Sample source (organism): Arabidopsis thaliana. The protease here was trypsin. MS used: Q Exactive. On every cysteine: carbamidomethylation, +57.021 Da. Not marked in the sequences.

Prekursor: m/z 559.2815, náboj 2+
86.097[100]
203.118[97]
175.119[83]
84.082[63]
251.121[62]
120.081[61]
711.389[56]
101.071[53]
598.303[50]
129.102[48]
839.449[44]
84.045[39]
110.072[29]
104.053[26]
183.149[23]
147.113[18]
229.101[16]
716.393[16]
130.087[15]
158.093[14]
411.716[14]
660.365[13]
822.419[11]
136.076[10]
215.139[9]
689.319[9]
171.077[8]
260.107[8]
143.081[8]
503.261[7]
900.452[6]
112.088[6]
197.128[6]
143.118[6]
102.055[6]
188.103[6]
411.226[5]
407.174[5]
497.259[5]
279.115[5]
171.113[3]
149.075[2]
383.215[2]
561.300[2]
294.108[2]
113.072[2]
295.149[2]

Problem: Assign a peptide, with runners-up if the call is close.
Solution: FMQLTNAHR
Probability: 99%

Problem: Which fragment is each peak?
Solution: 175.119 -> y(1), 383.215 -> y(3), 497.259 -> y(4), 598.303 -> y(5), 711.389 -> y(6), 839.449 -> y(7), 279.115 -> b(2), 407.174 -> b(3), 158.093 -> y(1)-NH3, 295.149 -> y(2)-NH3, 822.419 -> y(7)-NH3, 411.226 -> y(7)-H2O^2+, 411.716 -> y(7)-NH3^2+, 251.121 -> a(2), 197.128 -> LT-H2O internal, 215.139 -> LT internal, 260.107 -> MQ internal, 84.045 -> Imm-Q-NH3, 86.097 -> Imm-L/I, 101.071 -> Imm-Q, 104.053 -> Imm-M, 110.072 -> Imm-H, 112.088 -> Imm-R-NH3, 120.081 -> Imm-F